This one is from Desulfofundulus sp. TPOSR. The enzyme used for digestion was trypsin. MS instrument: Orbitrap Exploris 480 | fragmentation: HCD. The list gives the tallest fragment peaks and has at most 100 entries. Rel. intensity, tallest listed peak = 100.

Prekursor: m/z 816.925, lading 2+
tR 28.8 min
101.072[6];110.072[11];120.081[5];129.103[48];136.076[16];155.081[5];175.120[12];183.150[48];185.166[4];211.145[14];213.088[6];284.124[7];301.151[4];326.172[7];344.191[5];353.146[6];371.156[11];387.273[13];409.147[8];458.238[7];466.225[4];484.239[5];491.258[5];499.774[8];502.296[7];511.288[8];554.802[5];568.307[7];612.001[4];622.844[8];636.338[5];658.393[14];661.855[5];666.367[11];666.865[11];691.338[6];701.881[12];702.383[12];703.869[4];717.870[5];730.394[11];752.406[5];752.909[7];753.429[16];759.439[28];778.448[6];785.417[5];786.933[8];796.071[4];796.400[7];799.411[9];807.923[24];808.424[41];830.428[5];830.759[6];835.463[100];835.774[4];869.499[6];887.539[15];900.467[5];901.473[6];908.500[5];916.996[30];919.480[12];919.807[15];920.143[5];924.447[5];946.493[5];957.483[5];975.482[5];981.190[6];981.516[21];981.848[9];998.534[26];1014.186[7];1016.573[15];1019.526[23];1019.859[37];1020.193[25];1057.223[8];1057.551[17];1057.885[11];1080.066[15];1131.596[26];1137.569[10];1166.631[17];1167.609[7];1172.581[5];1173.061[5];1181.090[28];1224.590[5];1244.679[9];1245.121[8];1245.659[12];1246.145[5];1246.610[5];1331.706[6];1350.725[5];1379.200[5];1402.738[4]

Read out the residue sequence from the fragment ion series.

The precursor's neutral mass is 1631.835 Da, given m/z 816.925 and charge 2+.

y series, read from the C-terminus, beginning at water plus a proton (19.018):
y1 175.120: +156.102 = R
y3 387.273: +212.153 = maybe L/I + V; order not shown
y4 502.296: +115.023 = D
y? 658.393: +156.097 = maybe R, or G + V; order not shown
y? 759.439: +101.046 = T
y? 887.539: +128.100 = K
y? 1016.573: +129.034 = E
y? 1131.596: +115.023 = D
y? 1244.679: +113.083 = L/I
y? 1331.706: +87.027 = S
y? 1402.738: +71.032 = A
Remainder from the last y ion to MH+: 230.10 = maybe E + T, or M + V; order not shown

Result: <230.10>ASLDEKT<156.097>D<212.153>R, incomplete where a mass is shown. L is written for L/I.

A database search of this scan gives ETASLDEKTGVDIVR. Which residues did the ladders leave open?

Gap 230.10 -> ET (230.090)
Gap 156.097 -> GV (156.090)
Gap 212.153 -> IV (212.152)
The whole peptide comes to 1631.837 Da, against 1631.835 measured.

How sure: 99%
Assignments: y1 175.12, b2-H2O 213.09, b3-H2O 284.12, b4-H2O 371.16, y3 387.27, b5-H2O 484.24, y4 502.30, y11^2 622.84, y6 658.39, y12^2 666.37, y12^2 13C 666.87, y13^2 701.88, y13^2 13C 702.38, y14^2 752.41, y14^2 13C 752.91, y7 759.44, precursor-H2O^2 807.92, precursor-NH3^2 808.42, y8 887.54, b9 975.48, y9 1016.57, y10 1131.60, y11 1244.68, y12 1331.71, y13 1402.74